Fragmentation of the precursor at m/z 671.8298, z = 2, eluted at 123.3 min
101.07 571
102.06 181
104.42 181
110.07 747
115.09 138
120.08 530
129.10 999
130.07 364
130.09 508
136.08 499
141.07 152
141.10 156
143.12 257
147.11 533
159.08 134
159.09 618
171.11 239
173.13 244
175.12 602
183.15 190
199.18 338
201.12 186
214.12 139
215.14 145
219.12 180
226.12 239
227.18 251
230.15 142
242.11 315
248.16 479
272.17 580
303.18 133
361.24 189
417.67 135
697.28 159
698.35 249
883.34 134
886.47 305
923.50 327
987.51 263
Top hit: [Formyl]-NVM[Oxidation]GHNWVLTK (confidence 85%)
Error: -3.7 ppm
Matched intensity: 39%
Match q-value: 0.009
Measured neutral mass: 1341.645 Da
Residues whose order the peaks leave open: N1-V2, M3-N6
Fragment matches:
mz,ion
129.10,y1-H2O
110.07,imm H
159.09,imm W
147.11,y1
130.09,y1-NH3
248.16,y2
242.11,b2
361.24,y3
697.28,b6
230.15,y2-H2O
214.12,a2
883.34,b7

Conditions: Sample species: Bordetella bronchiseptica. Sample conditions: material: cells; medium: Stainer-Scholte medium. The proteins had been digested by trypsin. Data were collected on Q Exactive.